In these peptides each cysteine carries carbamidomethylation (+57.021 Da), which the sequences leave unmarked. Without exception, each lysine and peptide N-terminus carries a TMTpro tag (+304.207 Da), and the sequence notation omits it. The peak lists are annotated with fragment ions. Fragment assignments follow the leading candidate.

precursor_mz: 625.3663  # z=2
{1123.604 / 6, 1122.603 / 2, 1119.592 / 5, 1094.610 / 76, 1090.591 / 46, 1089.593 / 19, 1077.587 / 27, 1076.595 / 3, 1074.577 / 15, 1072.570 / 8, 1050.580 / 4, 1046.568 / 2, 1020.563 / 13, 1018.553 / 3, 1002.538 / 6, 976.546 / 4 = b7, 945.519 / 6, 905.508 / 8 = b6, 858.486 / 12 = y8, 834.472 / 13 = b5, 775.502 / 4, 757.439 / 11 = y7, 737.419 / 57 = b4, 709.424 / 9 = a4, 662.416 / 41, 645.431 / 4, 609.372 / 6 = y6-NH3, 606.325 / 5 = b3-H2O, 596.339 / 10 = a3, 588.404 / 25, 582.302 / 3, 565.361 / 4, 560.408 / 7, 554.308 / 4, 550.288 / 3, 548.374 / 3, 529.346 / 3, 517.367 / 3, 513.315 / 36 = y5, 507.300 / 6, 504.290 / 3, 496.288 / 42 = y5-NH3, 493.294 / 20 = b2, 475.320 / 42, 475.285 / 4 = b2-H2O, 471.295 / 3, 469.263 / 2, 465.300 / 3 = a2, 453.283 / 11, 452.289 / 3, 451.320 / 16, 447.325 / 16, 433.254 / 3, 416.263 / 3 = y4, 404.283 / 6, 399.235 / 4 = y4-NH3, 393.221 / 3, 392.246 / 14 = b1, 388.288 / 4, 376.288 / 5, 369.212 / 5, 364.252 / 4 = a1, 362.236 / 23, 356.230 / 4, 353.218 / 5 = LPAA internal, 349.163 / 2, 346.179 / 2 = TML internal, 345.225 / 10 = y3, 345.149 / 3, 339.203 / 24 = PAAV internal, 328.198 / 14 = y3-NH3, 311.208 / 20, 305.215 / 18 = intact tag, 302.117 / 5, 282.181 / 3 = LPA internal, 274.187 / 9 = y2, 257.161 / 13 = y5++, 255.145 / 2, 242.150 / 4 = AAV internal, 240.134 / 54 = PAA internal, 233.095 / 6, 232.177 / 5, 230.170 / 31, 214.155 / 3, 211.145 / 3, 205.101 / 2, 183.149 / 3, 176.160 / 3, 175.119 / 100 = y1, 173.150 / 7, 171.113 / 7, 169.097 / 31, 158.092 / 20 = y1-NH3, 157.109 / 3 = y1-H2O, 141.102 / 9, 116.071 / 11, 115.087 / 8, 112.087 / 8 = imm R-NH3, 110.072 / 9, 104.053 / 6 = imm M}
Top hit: STMLPAAVR (0.99)
Modified residues: only the fixed ones
Formula: C48[13C]7H97N13[15N]2O15S
Theoretical neutral mass: 1248.7185 Da
Precursor mass error: -0.3 ppm
Protein match: Protein transport protein Sec24D (SEC24D, O94855)
Location: 899-907

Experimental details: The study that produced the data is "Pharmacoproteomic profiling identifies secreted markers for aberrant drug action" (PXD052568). Sampled organism(s): Homo sapiens. Secretome or cell samples prepared by SP3 with trypsin/LysC digestion, TMT or TMTpro labelling, and high-pH reversed-phase fractionation. Nano-LC C18 (50 cm) separation, data-dependent HCD on Q Exactive or Orbitrap Fusion Lumos. Sample details: strain: HepaRG. The digest was prepared with trypsin.